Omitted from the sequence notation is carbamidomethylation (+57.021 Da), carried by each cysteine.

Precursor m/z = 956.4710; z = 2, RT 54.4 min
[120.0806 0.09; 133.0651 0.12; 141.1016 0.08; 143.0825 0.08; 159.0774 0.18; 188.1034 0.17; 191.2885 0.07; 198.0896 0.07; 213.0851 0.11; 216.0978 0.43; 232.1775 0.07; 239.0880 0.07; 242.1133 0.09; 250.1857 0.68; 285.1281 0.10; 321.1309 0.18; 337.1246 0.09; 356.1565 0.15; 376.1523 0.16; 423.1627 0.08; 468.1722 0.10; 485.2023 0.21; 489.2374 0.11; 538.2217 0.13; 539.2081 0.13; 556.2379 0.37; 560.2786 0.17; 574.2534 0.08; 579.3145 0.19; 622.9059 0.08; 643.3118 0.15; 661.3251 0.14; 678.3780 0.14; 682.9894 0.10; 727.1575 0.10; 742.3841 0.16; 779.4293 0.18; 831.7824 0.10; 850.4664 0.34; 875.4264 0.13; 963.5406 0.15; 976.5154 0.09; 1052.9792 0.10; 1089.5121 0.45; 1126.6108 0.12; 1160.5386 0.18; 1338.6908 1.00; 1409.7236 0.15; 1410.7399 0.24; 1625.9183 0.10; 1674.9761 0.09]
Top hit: NTGTEAPDYLATVDVDPK(+6.02) (confidence 99%)
Formula: C76[13C]6H128N20O32
Precursor error: +3.6 ppm
Share of listed intensity explained: 59%
Cleavages seen: 10 of 17
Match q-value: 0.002
Measured neutral mass: 1910.927 Da
Explained peaks:
y2 +PK(+6.02)	250.19
y5 +DVD	579.31
y6 +V	678.38
y7 +T	779.43
y8 +A	850.47
y9 +L	963.54
y10 +Y	1126.61
y12 +PD	1338.69
y13 +A	1409.72
b2 +NT	216.10
b6	574.25
y2-18	232.18
y12-17^2	661.33
b2-18	198.09
b4-18	356.16
b5-18	485.20
b6-18	556.24
a2	188.10
int(TG)	159.08
int(PD)	213.09
int(PDY)	376.15
int(PDYL)	489.24

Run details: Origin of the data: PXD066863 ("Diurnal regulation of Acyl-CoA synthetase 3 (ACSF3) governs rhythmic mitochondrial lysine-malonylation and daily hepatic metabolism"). The sample was obtained from Mus musculus. Experimental condition: material: liver; genotype: Acsf3 knockdown (sh-Acsf3); time: 21 hour; extract: anti-malonyl-lysine antibody enrichment; spike-in: heavy SILAC liver reference mix. The sample was digested using trypsin. Which instrument and fragmentation? Orbitrap Exploris 480 and HCD.